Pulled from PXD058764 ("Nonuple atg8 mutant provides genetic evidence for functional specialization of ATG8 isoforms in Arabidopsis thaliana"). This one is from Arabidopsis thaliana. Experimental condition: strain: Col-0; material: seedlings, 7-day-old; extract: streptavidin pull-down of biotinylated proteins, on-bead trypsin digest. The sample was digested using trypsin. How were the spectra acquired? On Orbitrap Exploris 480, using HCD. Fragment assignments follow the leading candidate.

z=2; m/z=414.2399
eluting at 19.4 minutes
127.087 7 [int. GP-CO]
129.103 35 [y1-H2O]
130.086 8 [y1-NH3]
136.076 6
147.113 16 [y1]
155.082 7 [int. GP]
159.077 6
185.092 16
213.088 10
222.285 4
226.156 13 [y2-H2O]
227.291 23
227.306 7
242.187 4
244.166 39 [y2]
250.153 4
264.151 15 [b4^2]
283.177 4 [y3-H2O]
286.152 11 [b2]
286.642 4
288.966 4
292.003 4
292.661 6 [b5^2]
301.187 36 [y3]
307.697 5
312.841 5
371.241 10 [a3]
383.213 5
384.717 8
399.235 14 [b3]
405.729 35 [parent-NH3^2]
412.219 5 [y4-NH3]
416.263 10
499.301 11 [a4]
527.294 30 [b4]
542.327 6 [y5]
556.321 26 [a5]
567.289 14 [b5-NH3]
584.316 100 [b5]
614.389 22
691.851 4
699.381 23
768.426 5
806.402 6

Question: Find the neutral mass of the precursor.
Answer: The neutral mass is 826.465 Da, from (m/z − 1.00728) × 2.

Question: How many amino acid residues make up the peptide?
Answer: A total of 7 residues.

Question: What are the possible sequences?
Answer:
#1 REIQGPK [0.98]